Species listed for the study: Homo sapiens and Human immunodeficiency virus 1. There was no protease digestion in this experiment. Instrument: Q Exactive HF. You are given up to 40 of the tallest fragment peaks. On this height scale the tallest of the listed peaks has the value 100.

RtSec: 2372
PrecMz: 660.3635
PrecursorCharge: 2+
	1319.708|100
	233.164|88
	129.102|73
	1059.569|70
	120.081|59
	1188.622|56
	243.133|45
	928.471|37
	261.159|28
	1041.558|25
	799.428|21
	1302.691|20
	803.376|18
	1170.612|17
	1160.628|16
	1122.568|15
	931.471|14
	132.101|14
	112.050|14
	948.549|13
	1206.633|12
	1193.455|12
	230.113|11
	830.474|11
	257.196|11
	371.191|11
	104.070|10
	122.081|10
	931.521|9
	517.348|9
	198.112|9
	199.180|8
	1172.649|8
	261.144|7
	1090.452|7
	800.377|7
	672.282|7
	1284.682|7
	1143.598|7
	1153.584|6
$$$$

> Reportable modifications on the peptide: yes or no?
Modifications to report: none.

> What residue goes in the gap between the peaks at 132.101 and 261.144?
The gap is 129.043, which matches glutamate (E), residue mass 129.043.

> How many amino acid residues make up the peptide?
Peptide length = 11 residues.

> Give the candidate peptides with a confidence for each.
FLKKPSETQEL (near certain, 99%)

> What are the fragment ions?
132.101 (y1), 261.144 (y2), 803.376 (y7), 931.471 (y8), 1172.649 (y10), 261.159 (b2), 517.348 (b4), 830.474 (b7), 931.521 (b8), 1188.622 (b10), 243.133 (y2-H2O), 371.191 (y3-H2O), 1170.612 (b10-H2O), 233.164 (a2), 1160.628 (a10), 230.113 (TQ internal), 257.196 (KK internal), 672.282 (PSETQE internal), 120.081 (imm(F))

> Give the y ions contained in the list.
y1, y2, y7, y8 and y10.